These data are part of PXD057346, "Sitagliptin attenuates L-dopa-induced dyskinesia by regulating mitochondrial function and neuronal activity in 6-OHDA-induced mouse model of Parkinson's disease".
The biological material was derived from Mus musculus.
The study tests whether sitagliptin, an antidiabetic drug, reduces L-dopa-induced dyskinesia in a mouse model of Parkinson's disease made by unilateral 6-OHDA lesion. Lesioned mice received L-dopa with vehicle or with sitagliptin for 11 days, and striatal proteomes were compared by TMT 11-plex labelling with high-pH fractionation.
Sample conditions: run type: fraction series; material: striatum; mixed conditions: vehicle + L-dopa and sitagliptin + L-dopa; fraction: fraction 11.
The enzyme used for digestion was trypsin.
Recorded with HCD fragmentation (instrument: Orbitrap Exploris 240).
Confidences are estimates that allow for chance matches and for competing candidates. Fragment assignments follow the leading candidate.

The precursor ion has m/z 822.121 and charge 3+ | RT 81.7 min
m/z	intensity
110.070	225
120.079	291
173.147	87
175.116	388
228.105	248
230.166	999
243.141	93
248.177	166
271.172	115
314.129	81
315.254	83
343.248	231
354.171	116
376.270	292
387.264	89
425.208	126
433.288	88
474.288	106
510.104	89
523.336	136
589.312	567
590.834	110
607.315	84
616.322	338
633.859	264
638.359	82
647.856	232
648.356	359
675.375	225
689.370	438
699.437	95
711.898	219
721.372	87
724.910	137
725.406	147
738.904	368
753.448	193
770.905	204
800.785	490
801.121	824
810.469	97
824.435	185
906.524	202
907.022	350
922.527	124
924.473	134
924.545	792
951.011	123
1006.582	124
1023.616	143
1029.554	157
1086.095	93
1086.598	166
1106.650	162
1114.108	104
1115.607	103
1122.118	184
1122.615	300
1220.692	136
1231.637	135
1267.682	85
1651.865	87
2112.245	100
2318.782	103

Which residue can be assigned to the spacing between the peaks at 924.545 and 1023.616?
Delta = 99.071; match: valine (V) (residue mass 99.068).

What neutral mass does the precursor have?
Multiplying (m/z − 1.00728) by 3 gives a neutral mass of 2463.341 Da.

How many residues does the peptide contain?
Residue count: 17.

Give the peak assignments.
175.116: y1 +R, 387.264: y3 +VI, 699.437: y6 +QAL, 924.545: y8 +PQ, 1023.616: y9 +V, 343.248: b1 +[TMT6plex]-I, 474.288: b2 +M, 589.312: b3 +D, 590.834: b6++ +SFK[TMT6plex], 647.856: b7++ +N, 721.372: b8++ +M[Oxidation], 770.905: b9++ +V, 271.172: y2-NH3, 810.469: y7-NH3, 1006.582: y9-NH3, 1106.650: y10-CH4SO, 1220.692: y11-CH4SO, 315.254: a1, 800.785: p-CH4SO+++, 354.171: internal PQQ, 425.208: internal PQQA, 120.079: immonium F, 230.166: tag ion, 648.356: b7++ 13C, 801.121: p-CH4SO+++ 13C

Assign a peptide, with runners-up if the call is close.
[TMT6plex]-IMDSFK[TMT6plex]NM[Oxidation]VPQQALVIR [99%]

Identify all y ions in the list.
y1, y3, y6, y8 and y9.

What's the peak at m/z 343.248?
m/z 343.248 is due to b1, that is, the first residue (I), charge 1+.

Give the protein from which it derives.
Sodium/potassium-transporting ATPase subunit alpha-2 (Atp1a2, Q6PIE5), residues 155 to 171.